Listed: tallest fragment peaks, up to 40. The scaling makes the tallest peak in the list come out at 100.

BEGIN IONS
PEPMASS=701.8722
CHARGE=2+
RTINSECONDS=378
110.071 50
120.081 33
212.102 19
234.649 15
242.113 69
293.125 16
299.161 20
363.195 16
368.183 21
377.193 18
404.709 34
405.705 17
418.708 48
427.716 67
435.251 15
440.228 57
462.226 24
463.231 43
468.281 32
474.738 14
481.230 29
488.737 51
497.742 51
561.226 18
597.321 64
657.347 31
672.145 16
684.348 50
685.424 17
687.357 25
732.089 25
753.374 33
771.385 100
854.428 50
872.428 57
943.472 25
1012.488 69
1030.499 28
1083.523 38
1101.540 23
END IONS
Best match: [TMTpro]-YESSTASALVA 0.99
Modified residues: a TMTpro tag on the N-terminus; Molecular formula: C55[13C]7H100N12[15N]2O22; Monoisotopic mass: 1401.7312 Da; Matched intensity: 40%; Order taken from the database: L9-A11
Assignments: 468.281 = b1 | 597.321 = b2 | 684.348 = b3 | 753.374 = b4-H2O | 771.385 = b4 | 854.428 = b5-H2O | 872.428 = b5 | 943.472 = b6 | 1012.488 = b7-H2O | 1030.499 = b7 | 1083.523 = b8-H2O | 1101.540 = b8

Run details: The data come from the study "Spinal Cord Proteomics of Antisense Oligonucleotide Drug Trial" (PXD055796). Organism: Homo sapiens. The sample was digested using trypsin. Mass spectrometer Orbitrap Astral, fragmentation HCD.